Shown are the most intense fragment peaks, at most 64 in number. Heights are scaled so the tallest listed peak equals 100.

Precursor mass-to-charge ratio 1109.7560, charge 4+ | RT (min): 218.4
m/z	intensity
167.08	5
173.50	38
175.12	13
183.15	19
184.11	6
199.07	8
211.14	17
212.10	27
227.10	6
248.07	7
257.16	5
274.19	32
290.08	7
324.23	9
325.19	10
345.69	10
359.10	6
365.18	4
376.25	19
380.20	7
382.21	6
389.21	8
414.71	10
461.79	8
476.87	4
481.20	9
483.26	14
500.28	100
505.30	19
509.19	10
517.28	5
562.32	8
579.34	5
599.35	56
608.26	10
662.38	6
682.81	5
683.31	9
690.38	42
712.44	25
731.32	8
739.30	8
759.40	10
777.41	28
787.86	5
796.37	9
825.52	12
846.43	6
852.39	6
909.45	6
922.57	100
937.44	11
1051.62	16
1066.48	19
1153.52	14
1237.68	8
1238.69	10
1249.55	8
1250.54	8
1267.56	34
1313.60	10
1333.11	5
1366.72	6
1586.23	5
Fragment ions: 175.12 is y1 +R | 274.19 is y2 +V | 500.28 is y4 +PE | 599.35 is y5 +V | 712.44 is y6 +I | 825.52 is y7 +L | 922.57 is y8 +P | 461.79 is y8++ | 1051.62 is y9 +E | 1237.68 is y11 +GE | 1366.72 is y12 +E | 1249.55 is y32+++ | 376.25 is b1 +(+304.21)-A | 505.30 is b2 +E | 562.32 is b3 +G | 690.38 is b4 +Q | 777.41 is b5 +S | 937.44 is b6 +C(+57.02) | 1066.48 is b7 +E | 1153.52 is b8 +S | 1267.56 is b9 +N | 257.16 is y2-NH3 | 483.26 is y4-NH3 | 759.40 is b5-H2O | 1250.54 is b9-NH3 | 662.38 is a4 | 909.45 is a6 | 183.15 is int. PL-CO | 184.11 is int. NP-CO | 211.14 is int. PL | 212.10 is int. NP | 227.10 is int. EP | 248.07 is int. SC(+57.02) | 290.08 is int. C(+57.02)E | 324.23 is int. PLI | 325.19 is int. PNL | 382.21 is int. PNLG | 509.19 is int. PC(+57.02)NH | 608.26 is int. PC(+57.02)NHV | 739.30 is int. PC(+57.02)NHVM | 1238.69 is y11 M+1
Match: (+304.21)-AEGQSC(+57.02)ESNPNLGYPC(+57.02)NHVMLSC(+57.02)C(+57.02)EGEEPLIVPEVR, probability 99%
Modified residues: a TMTpro tag on the N-terminus, carbamidomethylation on C6, carbamidomethylation on C16, carbamidomethylation on C23 and carbamidomethylation on C24; Molecular formula: C178[13C]7H292N50[15N]2O64S5; Monoisotopic mass: 4434.9972 Da; Share of listed intensity explained: 81%; Cleavages seen: 19 of 35; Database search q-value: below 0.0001; From protein: Fibulin-2 (Fbln2, P37889); Position in protein: 520-555; Taxon: Mus musculus; Observed mass: 4434.995 Da

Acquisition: This sample is of Mus musculus origin. Proteins were digested with trypsin. MS instrument: Orbitrap Fusion | fragmentation: HCD.